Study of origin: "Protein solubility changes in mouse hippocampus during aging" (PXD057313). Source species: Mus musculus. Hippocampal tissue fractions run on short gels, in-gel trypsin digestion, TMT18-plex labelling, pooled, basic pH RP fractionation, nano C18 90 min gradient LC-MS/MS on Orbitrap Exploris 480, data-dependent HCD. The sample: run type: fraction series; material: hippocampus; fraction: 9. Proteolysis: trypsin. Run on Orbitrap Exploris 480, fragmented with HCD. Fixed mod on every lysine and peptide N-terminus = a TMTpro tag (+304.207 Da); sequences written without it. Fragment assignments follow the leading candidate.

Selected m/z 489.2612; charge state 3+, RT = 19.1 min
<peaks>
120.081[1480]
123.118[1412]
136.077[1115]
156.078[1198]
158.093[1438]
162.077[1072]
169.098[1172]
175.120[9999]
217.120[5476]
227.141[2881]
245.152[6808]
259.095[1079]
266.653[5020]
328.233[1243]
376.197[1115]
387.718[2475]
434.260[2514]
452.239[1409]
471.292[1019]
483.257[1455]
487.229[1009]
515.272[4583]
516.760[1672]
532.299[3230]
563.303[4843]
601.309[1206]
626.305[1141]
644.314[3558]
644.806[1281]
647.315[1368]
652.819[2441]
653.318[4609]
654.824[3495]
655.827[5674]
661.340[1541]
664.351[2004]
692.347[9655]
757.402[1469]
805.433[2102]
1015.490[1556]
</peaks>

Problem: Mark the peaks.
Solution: 175.120 y1; 692.347 b3; 266.653 y5^2; 563.303 b2; 515.272 y5-NH3; 644.314 y6-NH3; 532.299 y5; 434.260 b1; 387.718 y7^2; 805.433 b4; 664.351 a3; 516.760 y9^2; 1015.490 y9-NH3; 661.340 y6; 757.402 y7-NH3; 483.257 prec-H2O^3; 158.093 y1-NH3; 452.239 y8^2; 259.095 EE internal

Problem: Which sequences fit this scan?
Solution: EEELEGGSRR
How sure: 0.99
Other contenders: nothing close

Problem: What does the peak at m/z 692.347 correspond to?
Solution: The peak at m/z 692.347 belongs to b3, i.e. the first 3 residues (EEE), charge 1+.